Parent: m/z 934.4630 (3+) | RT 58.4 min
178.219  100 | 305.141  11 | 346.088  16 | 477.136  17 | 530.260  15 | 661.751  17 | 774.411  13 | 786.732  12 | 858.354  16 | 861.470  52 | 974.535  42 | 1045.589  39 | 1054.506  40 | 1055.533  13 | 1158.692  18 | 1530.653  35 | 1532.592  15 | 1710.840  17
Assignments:
| m/z | ion |
|---|---|
| 861.470 | y8 |
| 974.535 | y9 |
| 1045.589 | y10 |
| 1158.692 | y11 |
| 1054.506 | b10 |
| 346.088 | int DDD |
Ranked matches:
1) FDSVHTNGPVMDDDILAISEISNAIK | tentative, 60%
Neutral mass: 2800.367 Da

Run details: Sampled organism(s): Pyropia haitanensis. Recorded for this sample: material: thalli; treatment: hydrated (control). Enzymatic digestion was performed using trypsin. The measurements used Orbitrap Fusion Lumos as the mass spectrometer and HCD for fragmentation.